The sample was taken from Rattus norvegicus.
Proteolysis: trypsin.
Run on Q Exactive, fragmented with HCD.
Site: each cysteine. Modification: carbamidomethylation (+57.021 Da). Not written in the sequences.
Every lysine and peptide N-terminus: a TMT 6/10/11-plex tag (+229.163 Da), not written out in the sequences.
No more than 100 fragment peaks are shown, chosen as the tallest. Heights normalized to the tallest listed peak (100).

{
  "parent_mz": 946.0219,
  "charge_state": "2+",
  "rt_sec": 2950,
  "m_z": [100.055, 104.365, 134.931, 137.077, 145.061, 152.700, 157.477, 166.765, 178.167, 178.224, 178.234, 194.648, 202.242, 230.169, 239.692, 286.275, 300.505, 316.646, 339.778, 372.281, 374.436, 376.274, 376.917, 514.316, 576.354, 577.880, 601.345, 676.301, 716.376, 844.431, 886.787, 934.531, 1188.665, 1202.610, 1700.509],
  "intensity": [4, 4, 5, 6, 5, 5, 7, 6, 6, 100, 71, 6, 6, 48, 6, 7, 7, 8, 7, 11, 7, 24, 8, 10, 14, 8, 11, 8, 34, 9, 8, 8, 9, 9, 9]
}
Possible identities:
#1 GLNSDQLNMLAEK, 99%
Mods: only the fixed ones
Calculated mass: 1890.0286 Da
Precursor error: +0.3 ppm
Matched intensity: 36%
Bonds covered: 8 of 12
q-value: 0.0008
Peak annotations:
mz,ion
230.169,whole tag
372.281,a2
376.274,y1
514.316,b3
576.354,y3
601.345,b4
716.376,b5
844.431,b6
934.531,y6
1202.610,b9